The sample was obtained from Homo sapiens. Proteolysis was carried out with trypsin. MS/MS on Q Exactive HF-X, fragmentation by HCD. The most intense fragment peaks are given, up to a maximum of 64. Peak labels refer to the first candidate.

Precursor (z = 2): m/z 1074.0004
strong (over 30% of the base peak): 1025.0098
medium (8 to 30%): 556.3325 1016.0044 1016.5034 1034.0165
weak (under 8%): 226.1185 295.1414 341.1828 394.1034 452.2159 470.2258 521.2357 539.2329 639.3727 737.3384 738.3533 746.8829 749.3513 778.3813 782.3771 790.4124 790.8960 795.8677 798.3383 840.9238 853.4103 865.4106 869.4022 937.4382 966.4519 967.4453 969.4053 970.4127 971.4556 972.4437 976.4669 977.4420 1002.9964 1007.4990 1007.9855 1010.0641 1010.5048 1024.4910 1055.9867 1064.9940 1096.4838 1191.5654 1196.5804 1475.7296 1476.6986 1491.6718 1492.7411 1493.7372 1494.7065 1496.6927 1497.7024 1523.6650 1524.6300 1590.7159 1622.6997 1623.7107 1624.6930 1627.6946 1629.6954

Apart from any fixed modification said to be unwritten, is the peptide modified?
Affirmative: cyclisation to pyroglutamate on the N-terminus and phosphorylation on T15.

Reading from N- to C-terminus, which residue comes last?
It is arginine (R).

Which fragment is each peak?
int(PQ): 226.1185
b5-H2O: 452.2159
b5: 470.2258
y4: 556.3325
y5-H3PO4: 639.3727
y5: 737.3384
y12-H2O^2: 738.3533
y13-H3PO4^2: 746.8829
b8: 782.3771
y14-H3PO4^2: 790.4124
y13^2: 795.8677
y15-H3PO4^2: 840.9238
b9: 853.4103
y16-H2O^2: 937.4382
b10: 967.4453
prec-H3PO4^2: 1025.0098
prec-H2O^2: 1064.9940
b11: 1096.4838
y13-H3PO4: 1492.7411
y13-H3PO4 iso1: 1493.7372
y13: 1590.7159

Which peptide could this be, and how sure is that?
(-17.03)-QGSITSPQANEQSVT(+79.97)PQRR
Certainty: highly likely
Other candidates: n/a

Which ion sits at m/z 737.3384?
Ion: y5. m/z: 737.3384. Corresponds to the last 5 residues (TPQRR), charge 1+.

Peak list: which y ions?
y4, y5 and y13.

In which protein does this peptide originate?
Serine/arginine repetitive matrix protein 2 (SRRM2, Q9UQ35), residues 852 to 870.